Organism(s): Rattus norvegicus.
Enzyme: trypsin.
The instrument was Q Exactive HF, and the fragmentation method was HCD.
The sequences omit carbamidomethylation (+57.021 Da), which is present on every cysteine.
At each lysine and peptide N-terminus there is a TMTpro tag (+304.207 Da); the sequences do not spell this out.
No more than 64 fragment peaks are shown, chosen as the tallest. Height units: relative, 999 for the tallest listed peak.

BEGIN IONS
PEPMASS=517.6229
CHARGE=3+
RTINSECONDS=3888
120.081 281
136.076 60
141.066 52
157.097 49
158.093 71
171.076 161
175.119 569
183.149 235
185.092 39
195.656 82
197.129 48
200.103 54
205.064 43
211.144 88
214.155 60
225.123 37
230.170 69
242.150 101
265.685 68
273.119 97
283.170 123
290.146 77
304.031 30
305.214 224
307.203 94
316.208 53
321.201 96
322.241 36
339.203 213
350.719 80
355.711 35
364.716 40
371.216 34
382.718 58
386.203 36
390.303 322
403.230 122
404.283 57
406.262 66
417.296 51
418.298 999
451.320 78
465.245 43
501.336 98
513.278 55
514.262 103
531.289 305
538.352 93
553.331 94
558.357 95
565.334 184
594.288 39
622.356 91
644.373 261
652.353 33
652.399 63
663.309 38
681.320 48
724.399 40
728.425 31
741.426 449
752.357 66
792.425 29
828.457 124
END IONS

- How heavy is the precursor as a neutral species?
  1549.847 Da, which is the difference m/z − 1.00728 multiplied by 3.

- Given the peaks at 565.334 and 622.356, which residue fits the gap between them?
  The step is 57.022; glycine (G) has residue mass 57.021 and matches it.

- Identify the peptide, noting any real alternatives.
    IM(+15.99)GTSPLQIDR, firm

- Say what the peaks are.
    157.097 int SP-CO
  158.093 y1-NH3+
  175.119 y1+
  183.149 int PL-CO
  185.092 int SP
  205.064 int M(+15.99)G
  211.144 int PL
  214.155 int LQ-CO
  242.150 int LQ
  273.119 y2-NH3+
  290.146 y2+
  305.214 whole tag
  339.203 int PLQ
  371.216 y6++
  386.203 y3-NH3+
  390.303 a1+
  403.230 y3+
  418.298 b1+
  501.336 b2-CH4SO+
  513.278 y4-H2O+
  514.262 y4-NH3+
  531.289 y4+
  558.357 b3-CH4SO+
  565.334 b2+
  622.356 b3+
  644.373 y5+
  724.399 y6-NH3+
  741.426 y6+
  792.425 b5-H2O+
  828.457 y7+

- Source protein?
  Carbamoyl-phosphate synthase [ammonia], mitochondrial (Cps1, P07756), residues 1075 to 1085.

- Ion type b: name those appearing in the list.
  b1, b2 and b3.